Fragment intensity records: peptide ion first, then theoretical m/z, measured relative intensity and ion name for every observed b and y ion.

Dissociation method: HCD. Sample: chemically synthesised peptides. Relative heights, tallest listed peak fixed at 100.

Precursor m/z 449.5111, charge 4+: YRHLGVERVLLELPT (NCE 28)
120.066[1] <y1>
217.118[26] <y2>
229.119[2] <b3 2+>
285.661[1] <b4 2+>
314.172[2] <b5 2+>
320.172[2] <b2>
330.202[1] <y3>
337.854[1] <b8 3+>
363.706[1] <b6 2+>
370.877[1] <b9 3+>
408.572[6] <b10 3+>
428.227[1] <b7 2+>
446.266[10] <b11 3+>
457.231[8] <b3>
459.245[1] <y4>
489.281[27] <b12 3+>
506.278[1] <b8 2+>
526.975[2] <b13 3+>
555.812[1] <b9 2+>
570.315[1] <b4>
612.354[10] <b10 2+>
613.361[2] <y11 2+>
627.336[1] <b5>
668.896[19] <b11 2+>
669.903[4] <y12 2+>
726.405[1] <b6>
733.417[100] <b12 2+>
789.959[1] <b13 2+>
855.447[1] <b7>

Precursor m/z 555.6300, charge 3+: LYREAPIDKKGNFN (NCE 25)
133.061[53] <y1>
277.155[1] <b2>
280.129[14] <y2>
281.653[1] <b4 2+>
317.171[13] <b5 2+>
354.195[49] <y6 2+>
365.698[100] <b6 2+>
411.709[13] <y7 2+>
422.240[10] <b7 2+>
433.256[2] <b3>
451.194[2] <y4>
479.753[11] <b8 2+>
516.777[22] <y9 2+>
543.801[5] <b9 2+>
552.296[16] <y10 2+>
562.298[13] <b4>
579.289[13] <y5>
607.848[9] <b10 2+>
633.336[47] <b5>
636.359[3] <b11 2+>
693.380[19] <b12 2+>
694.868[3] <y12 2+>
707.383[9] <y6>
730.388[3] <b6>
766.915[61] <b13 2+>
822.410[30] <y7>
843.472[10] <b7>
935.495[5] <y8>
958.499[22] <b8>

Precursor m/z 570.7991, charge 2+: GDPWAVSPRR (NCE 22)
175.119[1] <y1>
428.273[1] <y3>
484.775[100] <y8 2+>
515.305[1] <y4>
527.225[1] <b5>
542.288[1] <y9 2+>
614.373[1] <y5>
626.293[1] <b6>
685.410[1] <y6>
713.325[1] <b7>
966.479[1] <b9>

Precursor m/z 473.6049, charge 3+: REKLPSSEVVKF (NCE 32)
166.086[87] <y1>
264.169[25] <b4 2+>
286.151[13] <b2>
294.181[62] <y2>
312.695[19] <b5 2+>
356.211[11] <b6 2+>
393.250[14] <y3>
399.727[8] <b7 2+>
414.246[58] <b3>
446.742[28] <y8 2+>
464.248[75] <b8 2+>
492.318[6] <y4>
513.783[100] <b9 2+>
527.330[74] <b4>
563.317[15] <b10 2+>
621.361[7] <y5>
627.364[4] <b11 2+>
708.393[20] <y6>
711.415[7] <b6>
795.425[20] <y7>
892.477[17] <y8>
927.489[33] <b8>
1026.558[28] <b9>
1125.626[12] <b10>

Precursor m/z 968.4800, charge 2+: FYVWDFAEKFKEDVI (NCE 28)
132.102[3] <y1>
231.170[4] <y2>
311.139[100] <b2>
410.207[36] <b3>
596.287[8] <b4>
603.335[9] <y5>
711.314[10] <b5>
750.403[8] <y6>
763.880[23] <y12 2+>
795.885[9] <b12 2+>
813.414[31] <y13 2+>
853.398[35] <b13 2+>
858.382[4] <b6>
878.498[11] <y7>
894.946[7] <y14 2+>
902.933[31] <b14 2+>
1007.541[9] <y8>
1078.578[14] <y9>
1225.646[16] <y10>
1333.625[7] <b10>
1340.673[15] <y11>
1526.753[15] <y12>
1625.821[5] <y13>

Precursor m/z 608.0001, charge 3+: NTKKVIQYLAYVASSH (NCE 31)
156.077[100] <y1>
216.098[20] <b2>
243.109[46] <y2>
250.627[2] <y5 2+>
330.141[50] <y3>
332.158[8] <y6 2+>
342.724[2] <b6 2+>
344.193[3] <b3>
367.677[1] <y7 2+>
401.178[92] <y4>
406.753[6] <b7 2+>
472.288[6] <b4>
488.285[14] <b8 2+>
500.246[66] <y5>
544.827[11] <b9 2+>
571.356[17] <b5>
580.345[11] <b10 2+>
661.877[7] <b11 2+>
663.310[76] <y6>
684.440[10] <b6>
711.411[2] <b12 2+>
734.347[98] <y7>
739.904[2] <y13 2+>
746.930[2] <b13 2+>
803.951[5] <y14 2+>
812.499[9] <b7>
833.962[1] <b15 2+>
847.431[23] <y8>
854.475[2] <y15 2+>
975.562[9] <b8>
1010.494[12] <y9>
1088.646[3] <b9>
1138.553[1] <y10>
1159.683[4] <b10>
1322.747[1] <b11>